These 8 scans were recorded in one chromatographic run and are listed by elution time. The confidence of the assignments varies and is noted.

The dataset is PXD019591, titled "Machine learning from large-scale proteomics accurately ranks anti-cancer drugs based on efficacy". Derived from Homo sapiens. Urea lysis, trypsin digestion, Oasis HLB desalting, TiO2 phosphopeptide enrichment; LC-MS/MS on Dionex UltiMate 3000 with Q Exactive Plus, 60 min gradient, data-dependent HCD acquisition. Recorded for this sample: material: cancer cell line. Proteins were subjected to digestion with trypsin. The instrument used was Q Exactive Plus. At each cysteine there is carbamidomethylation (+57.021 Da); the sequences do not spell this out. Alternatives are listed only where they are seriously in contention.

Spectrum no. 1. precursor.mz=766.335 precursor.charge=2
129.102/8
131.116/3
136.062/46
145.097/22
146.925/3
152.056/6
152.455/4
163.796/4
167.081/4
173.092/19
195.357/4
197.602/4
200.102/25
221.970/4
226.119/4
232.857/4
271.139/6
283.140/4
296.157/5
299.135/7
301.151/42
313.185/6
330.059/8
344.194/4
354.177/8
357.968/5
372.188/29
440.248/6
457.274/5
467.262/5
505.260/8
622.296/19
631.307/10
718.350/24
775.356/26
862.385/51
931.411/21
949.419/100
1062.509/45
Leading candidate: TAQALSSGSGS(ph)QETK
Conf.: tentative
Other contenders: TAQALSSGS(ph)GSQETK (doubtful); TAQALSSGSGSQET(ph)K (doubtful)
Species: Homo sapiens
Fragment matches, taking the likeliest candidate:
129.102/8 y1-H2O
131.116/3 none
136.062/46 none
145.097/22 a2
146.925/3 none
152.056/6 none
152.455/4 none
163.796/4 none
167.081/4 none
173.092/19 b2
195.357/4 none
197.602/4 none
200.102/25 internal-AQ
221.970/4 none
226.119/4 none
232.857/4 none
271.139/6 internal-AQA
283.140/4 b3-H2O
296.157/5 none
299.135/7 none
301.151/42 b3
313.185/6 internal-QAL
330.059/8 none
344.194/4 a4
354.177/8 b4-H2O
357.968/5 none
372.188/29 b4
440.248/6 none
457.274/5 none
467.262/5 b5-H2O
505.260/8 y4
622.296/19 none
631.307/10 y6-H3PO4
718.350/24 y7-H3PO4
775.356/26 y8-H3PO4
862.385/51 y9-H3PO4
931.411/21 none
949.419/100 y10-H3PO4
1062.509/45 y11-H3PO4

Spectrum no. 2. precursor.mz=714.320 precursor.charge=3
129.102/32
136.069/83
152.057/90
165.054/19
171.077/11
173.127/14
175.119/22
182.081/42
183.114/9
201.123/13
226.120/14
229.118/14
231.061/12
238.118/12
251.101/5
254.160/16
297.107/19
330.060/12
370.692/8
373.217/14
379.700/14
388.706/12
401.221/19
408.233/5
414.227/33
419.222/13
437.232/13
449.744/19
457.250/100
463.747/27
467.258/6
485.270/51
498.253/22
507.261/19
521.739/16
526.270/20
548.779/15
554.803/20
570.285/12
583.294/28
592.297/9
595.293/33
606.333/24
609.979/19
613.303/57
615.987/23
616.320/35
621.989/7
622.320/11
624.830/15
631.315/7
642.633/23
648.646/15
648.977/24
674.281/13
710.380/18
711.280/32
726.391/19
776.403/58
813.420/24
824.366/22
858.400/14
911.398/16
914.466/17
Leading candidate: RPPGPTTS(ph)PASTSLSS(ph)PGQR
Conf.: leaning
Other contenders: RPPGPTT(ph)SPASTSLSS(ph)PGQR (doubtful)
Species: Homo sapiens
Fragment matches, taking the likeliest candidate:
129.102/32 none
136.069/83 none
152.057/90 none
165.054/19 none
171.077/11 none
173.127/14 none
175.119/22 y1
182.081/42 none
183.114/9 none
201.123/13 none
226.120/14 none
229.118/14 none
231.061/12 none
238.118/12 none
251.101/5 none
254.160/16 b2
297.107/19 none
330.060/12 none
370.692/8 none
373.217/14 none
379.700/14 none
388.706/12 b8-H3PO4 2+
401.221/19 none
408.233/5 b4
414.227/33 none
419.222/13 none
437.232/13 b9-H3PO4 2+
449.744/19 none
457.250/100 y4
463.747/27 none
467.258/6 none
485.270/51 none
498.253/22 none
507.261/19 none
521.739/16 b10 2+
526.270/20 y5-H3PO4
548.779/15 none
554.803/20 none
570.285/12 none
583.294/28 none
592.297/9 none
595.293/33 none
606.333/24 b6
609.979/19 none
613.303/57 y6-H3PO4
615.987/23 none
616.320/35 none
621.989/7 none
622.320/11 none
624.830/15 none
631.315/7 none
642.633/23 none
648.646/15 none
648.977/24 none
674.281/13 none
710.380/18 none
711.280/32 y6
726.391/19 y7-H3PO4
776.403/58 b8-H3PO4
813.420/24 y8-H3PO4
824.366/22 y7
858.400/14 none
911.398/16 y8
914.466/17 y9-H3PO4

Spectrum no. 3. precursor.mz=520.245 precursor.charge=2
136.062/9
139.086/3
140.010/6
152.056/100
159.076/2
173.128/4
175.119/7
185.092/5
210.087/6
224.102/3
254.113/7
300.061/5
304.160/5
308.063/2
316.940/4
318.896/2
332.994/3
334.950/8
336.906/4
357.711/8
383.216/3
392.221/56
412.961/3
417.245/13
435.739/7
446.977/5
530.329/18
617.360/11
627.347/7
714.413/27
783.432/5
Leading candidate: ASS(ph)PSLIER
Conf.: confident
Species: Homo sapiens
Fragment matches:
136.062/9 none
139.086/3 none
140.010/6 none
152.056/100 none
159.076/2 b2
173.128/4 none
175.119/7 y1
185.092/5 internal-PS
210.087/6 none
224.102/3 none
254.113/7 none
300.061/5 none
304.160/5 y2
308.063/2 b3-H2O
316.940/4 none
318.896/2 none
332.994/3 none
334.950/8 none
336.906/4 none
357.711/8 y6 2+
383.216/3 none
392.221/56 y7-H3PO4 2+
412.961/3 none
417.245/13 y3
435.739/7 y8-H3PO4 2+
446.977/5 none
530.329/18 y4
617.360/11 y5
627.347/7 none
714.413/27 y6
783.432/5 y7-H3PO4

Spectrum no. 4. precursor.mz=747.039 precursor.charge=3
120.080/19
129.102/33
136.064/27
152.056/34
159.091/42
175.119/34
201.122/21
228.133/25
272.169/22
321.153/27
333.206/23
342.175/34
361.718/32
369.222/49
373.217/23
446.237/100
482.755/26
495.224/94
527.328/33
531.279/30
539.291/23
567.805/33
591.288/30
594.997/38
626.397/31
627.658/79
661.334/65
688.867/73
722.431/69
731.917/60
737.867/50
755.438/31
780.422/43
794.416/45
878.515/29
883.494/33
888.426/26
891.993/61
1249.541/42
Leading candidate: ETQPGPS(ph)PTTALTGVGPAKPPR
Conf.: fairly confident
Species: Homo sapiens
Fragment matches:
120.080/19 none
129.102/33 none
136.064/27 none
152.056/34 none
159.091/42 none
175.119/34 y1
201.122/21 none
228.133/25 none
272.169/22 y2
321.153/27 none
333.206/23 y6 2+
342.175/34 none
361.718/32 y7 2+
369.222/49 y3
373.217/23 none
446.237/100 none
482.755/26 none
495.224/94 b5-H2O
527.328/33 none
531.279/30 none
539.291/23 none
567.805/33 none
591.288/30 none
594.997/38 none
626.397/31 none
627.658/79 y19 3+
661.334/65 none
688.867/73 none
722.431/69 y7
731.917/60 y15 2+
737.867/50 none
755.438/31 none
780.422/43 none
794.416/45 none
878.515/29 y9
883.494/33 none
888.426/26 none
891.993/61 y19-H3PO4 2+
1249.541/42 none

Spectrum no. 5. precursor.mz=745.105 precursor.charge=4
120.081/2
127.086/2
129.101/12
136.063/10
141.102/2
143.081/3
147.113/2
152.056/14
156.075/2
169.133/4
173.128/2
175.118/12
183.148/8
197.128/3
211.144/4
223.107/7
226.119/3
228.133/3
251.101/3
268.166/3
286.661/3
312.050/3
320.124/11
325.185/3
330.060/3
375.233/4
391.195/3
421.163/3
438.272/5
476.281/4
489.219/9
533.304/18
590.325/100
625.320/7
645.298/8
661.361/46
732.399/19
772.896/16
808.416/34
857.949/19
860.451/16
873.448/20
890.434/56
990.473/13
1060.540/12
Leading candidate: SKSYNT(ph)PLLNPVQEHEAEGAAAGGTSIR
Conf.: tentative
Other contenders: S(ph)KSYNTPLLNPVQEHEAEGAAAGGTSIR (doubtful); SKS(ph)YNTPLLNPVQEHEAEGAAAGGTSIR (doubtful)
Species: Homo sapiens
Fragment matches, taking the likeliest candidate:
120.081/2 none
127.086/2 none
129.101/12 none
136.063/10 none
141.102/2 none
143.081/3 b3-H2O 2+
147.113/2 none
152.056/14 none
156.075/2 none
169.133/4 internal-PV-CO
173.128/2 none
175.118/12 y1
183.148/8 internal-PL-CO
197.128/3 internal-PV
211.144/4 internal-PL
223.107/7 internal-SY-CO
226.119/3 none
228.133/3 internal-LN
251.101/3 internal-SY
268.166/3 none
286.661/3 y6-H2O 2+
312.050/3 none
320.124/11 none
325.185/3 internal-LNP
330.060/3 none
375.233/4 y3
391.195/3 none
421.163/3 b7-NH3 2+
438.272/5 internal-PLLN
476.281/4 y4
489.219/9 none
533.304/18 y5
590.325/100 y6
625.320/7 none
645.298/8 none
661.361/46 y7
732.399/19 y8
772.896/16 none
808.416/34 none
857.949/19 none
860.451/16 y10
873.448/20 b8-H3PO4
890.434/56 y18 2+
990.473/13 none
1060.540/12 y12

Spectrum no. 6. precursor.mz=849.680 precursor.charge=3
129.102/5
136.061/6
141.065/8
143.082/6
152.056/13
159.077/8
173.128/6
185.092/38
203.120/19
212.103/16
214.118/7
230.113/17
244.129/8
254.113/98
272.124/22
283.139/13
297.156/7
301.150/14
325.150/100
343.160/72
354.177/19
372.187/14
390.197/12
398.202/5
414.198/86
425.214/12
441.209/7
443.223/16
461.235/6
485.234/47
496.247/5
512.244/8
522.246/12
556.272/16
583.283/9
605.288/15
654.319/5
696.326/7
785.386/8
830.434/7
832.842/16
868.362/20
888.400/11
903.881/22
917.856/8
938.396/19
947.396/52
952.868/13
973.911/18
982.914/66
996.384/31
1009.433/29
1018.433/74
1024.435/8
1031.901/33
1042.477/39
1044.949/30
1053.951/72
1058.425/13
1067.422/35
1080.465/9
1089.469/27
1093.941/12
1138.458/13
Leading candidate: AASAAAASAAAASAAS(ph)GS(ph)PGPGEGSAGGEK
Conf.: doubtful
Other contenders: AASAAAASAAAAS(ph)AASGS(ph)PGPGEGSAGGEK (doubtful); AASAAAAS(ph)AAAASAASGS(ph)PGPGEGSAGGEK (doubtful); AASAAAASAAAAS(ph)AAS(ph)GSPGPGEGSAGGEK (doubtful)
Species: Homo sapiens
Fragment matches, taking the likeliest candidate:
129.102/5 y1-H2O
136.061/6 none
141.065/8 none
143.082/6 b2
152.056/13 none
159.077/8 none
173.128/6 none
185.092/38 none
203.120/19 none
212.103/16 b3-H2O
214.118/7 none
230.113/17 b3
244.129/8 none
254.113/98 none
272.124/22 none
283.139/13 b4-H2O
297.156/7 none
301.150/14 b4
325.150/100 none
343.160/72 none
354.177/19 b5-H2O
372.187/14 b5
390.197/12 y4
398.202/5 none
414.198/86 none
425.214/12 b6-H2O
441.209/7 none
443.223/16 b6
461.235/6 y5
485.234/47 none
496.247/5 b7-H2O
512.244/8 none
522.246/12 none
556.272/16 none
583.283/9 b8-H2O
605.288/15 y7
654.319/5 b9-H2O
696.326/7 none
785.386/8 none
830.434/7 none
832.842/16 none
868.362/20 none
888.400/11 y10
903.881/22 none
917.856/8 none
938.396/19 none
947.396/52 none
952.868/13 none
973.911/18 none
982.914/66 none
996.384/31 none
1009.433/29 none
1018.433/74 none
1024.435/8 none
1031.901/33 none
1042.477/39 y12
1044.949/30 none
1053.951/72 none
1058.425/13 none
1067.422/35 none
1080.465/9 none
1089.469/27 none
1093.941/12 none
1138.458/13 none

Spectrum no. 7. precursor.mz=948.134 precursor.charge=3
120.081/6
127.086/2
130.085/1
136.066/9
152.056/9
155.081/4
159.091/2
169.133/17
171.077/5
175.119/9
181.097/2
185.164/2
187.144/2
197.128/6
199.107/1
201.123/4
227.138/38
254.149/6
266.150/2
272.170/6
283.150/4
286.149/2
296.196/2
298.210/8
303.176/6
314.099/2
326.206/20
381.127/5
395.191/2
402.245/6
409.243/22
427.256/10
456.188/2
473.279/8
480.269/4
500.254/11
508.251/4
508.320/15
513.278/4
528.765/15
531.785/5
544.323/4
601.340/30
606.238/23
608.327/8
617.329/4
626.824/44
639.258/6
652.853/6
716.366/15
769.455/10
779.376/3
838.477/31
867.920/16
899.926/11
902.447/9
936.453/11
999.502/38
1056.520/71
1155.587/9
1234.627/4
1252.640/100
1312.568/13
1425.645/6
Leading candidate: (ac)-ALVTVSRS(ph)PPGSGASTPVGPWDQAVQR
Conf.: fairly confident
Species: Homo sapiens
Fragment matches:
120.081/6 none
127.086/2 internal-PG-CO
130.085/1 none
136.066/9 none
152.056/9 none
155.081/4 internal-PG
159.091/2 imm W
169.133/17 internal-PV-CO
171.077/5 none
175.119/9 y1
181.097/2 internal-TP-H2O
185.164/2 none
187.144/2 none
197.128/6 internal-PV
199.107/1 internal-TP
201.123/4 internal-VT
227.138/38 b2
254.149/6 internal-PVG
266.150/2 none
272.170/6 none
283.150/4 none
286.149/2 y2-NH3
296.196/2 none
298.210/8 a3
303.176/6 y2
314.099/2 none
326.206/20 b3
381.127/5 none
395.191/2 none
402.245/6 y3
409.243/22 b4-H2O
427.256/10 b4
456.188/2 internal-GPWD
473.279/8 y4
480.269/4 none
500.254/11 y8 2+
508.251/4 b9-H2O 2+
508.320/15 none
513.278/4 none
528.765/15 y9 2+
531.785/5 none
544.323/4 none
601.340/30 y5
606.238/23 none
608.327/8 none
617.329/4 b13-H3PO4 2+
626.824/44 y11 2+
639.258/6 none
652.853/6 b14-H3PO4 2+
716.366/15 y6
769.455/10 b7
779.376/3 none
838.477/31 b8-H3PO4
867.920/16 none
899.926/11 none
902.447/9 y7
936.453/11 b8
999.502/38 y8
1056.520/71 y9
1155.587/9 y10
1234.627/4 y11-H2O
1252.640/100 y11
1312.568/13 none
1425.645/6 none

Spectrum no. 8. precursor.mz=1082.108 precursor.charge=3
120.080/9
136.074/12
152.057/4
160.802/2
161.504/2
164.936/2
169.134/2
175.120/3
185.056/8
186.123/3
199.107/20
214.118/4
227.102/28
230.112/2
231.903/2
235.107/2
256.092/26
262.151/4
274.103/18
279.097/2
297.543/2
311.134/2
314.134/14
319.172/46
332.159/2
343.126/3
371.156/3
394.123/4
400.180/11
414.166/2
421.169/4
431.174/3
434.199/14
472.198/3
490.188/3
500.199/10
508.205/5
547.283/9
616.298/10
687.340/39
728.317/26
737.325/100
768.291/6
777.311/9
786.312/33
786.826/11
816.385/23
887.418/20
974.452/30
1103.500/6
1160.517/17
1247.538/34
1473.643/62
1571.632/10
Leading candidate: DSAFSMESIDDYVNVPESGESAEAS(ph)LDGSR
Conf.: confident
Species: Homo sapiens
Fragment matches:
120.080/9 imm F
136.074/12 imm Y
152.057/4 none
160.802/2 none
161.504/2 none
164.936/2 none
169.134/2 none
175.120/3 y1
185.056/8 b2-H2O
186.123/3 internal-VN-CO
199.107/20 internal-PE-CO
214.118/4 internal-VN
227.102/28 internal-PE
230.112/2 none
231.903/2 none
235.107/2 internal-FS
256.092/26 b3-H2O
262.151/4 y2
274.103/18 b3
279.097/2 internal-DY
297.543/2 none
311.134/2 none
314.134/14 internal-PES
319.172/46 y3
332.159/2 none
343.126/3 none
371.156/3 internal-PESG
394.123/4 internal-DDY
400.180/11 none
414.166/2 none
421.169/4 b4
431.174/3 internal-SIDD
434.199/14 y4
472.198/3 none
490.188/3 b5-H2O
500.199/10 internal-PESGE
508.205/5 b5
547.283/9 y5
616.298/10 y6-H3PO4
687.340/39 y7-H3PO4
728.317/26 none
737.325/100 y15-H3PO4 2+
768.291/6 b7
777.311/9 y15-H2O 2+
786.312/33 y15 2+
786.826/11 none
816.385/23 y8-H3PO4
887.418/20 y9-H3PO4
974.452/30 y10-H3PO4
1103.500/6 y11-H3PO4
1160.517/17 y12-H3PO4
1247.538/34 y13-H3PO4
1473.643/62 y15-H3PO4
1571.632/10 y15